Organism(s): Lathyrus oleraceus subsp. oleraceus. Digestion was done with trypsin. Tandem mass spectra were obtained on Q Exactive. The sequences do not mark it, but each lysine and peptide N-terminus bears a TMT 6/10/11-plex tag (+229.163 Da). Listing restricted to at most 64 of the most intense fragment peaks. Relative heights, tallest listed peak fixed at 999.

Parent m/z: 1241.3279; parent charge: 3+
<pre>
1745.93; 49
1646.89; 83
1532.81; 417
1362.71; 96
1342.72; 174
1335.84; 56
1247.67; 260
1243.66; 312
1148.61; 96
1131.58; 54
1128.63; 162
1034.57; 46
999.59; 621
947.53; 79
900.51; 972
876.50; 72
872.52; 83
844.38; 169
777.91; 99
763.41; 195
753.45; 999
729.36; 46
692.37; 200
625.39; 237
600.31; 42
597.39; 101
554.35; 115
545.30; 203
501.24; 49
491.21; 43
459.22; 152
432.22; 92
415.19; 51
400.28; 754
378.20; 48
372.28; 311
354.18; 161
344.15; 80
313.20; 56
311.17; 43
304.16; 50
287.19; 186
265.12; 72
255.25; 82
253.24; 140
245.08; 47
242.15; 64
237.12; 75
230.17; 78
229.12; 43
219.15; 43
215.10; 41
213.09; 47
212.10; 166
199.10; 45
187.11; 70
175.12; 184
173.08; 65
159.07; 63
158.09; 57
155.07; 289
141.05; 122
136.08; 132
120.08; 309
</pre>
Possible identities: {"GIPGAQFVEDVQTYLTQLGLDVNSALAFLQER": "99%"}
Precursor error: +1.4 ppm | Explained intensity: 82% | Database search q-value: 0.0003 | Taxon: Pisum sativum | Precursor neutral mass: 3720.962 Da | Order not shown by the fragments: P3-G4, Q12-L18, G19-L20
Peak labels: imm F at 120.08, imm Y at 136.08, y1-NH3+ at 158.09, y1+ at 175.12, DV-CO internal at 187.11, DV internal at 215.10, VE internal at 229.12, cleaved tag at 230.17, TY-CO internal at 237.12, QL internal at 242.15, ED internal at 245.08, TY internal at 265.12, b1+ at 287.19, y2+ at 304.16, VED internal at 344.15, PGAQ internal at 354.18, a2+ at 372.28, TYL internal at 378.20, b2+ at 400.28, y3-NH3+ at 415.19, y3+ at 432.22, FVED internal at 491.21, PGAQF internal at 501.24, y4+ at 545.30, b4+ at 554.35, a5+ at 597.39, PGAQFV internal at 600.31, b5+ at 625.39, y5+ at 692.37, b6+ at 753.45, y6+ at 763.41, a7+ at 872.52, y7+ at 876.50, b7+ at 900.51, y8+ at 947.53, b8+ at 999.59, y9+ at 1034.57, b9+ at 1128.63, y10-NH3+ at 1131.58, y10+ at 1148.61, b10+ at 1243.66, y11+ at 1247.67, b11+ at 1342.72, y12+ at 1362.71, y14+ at 1532.81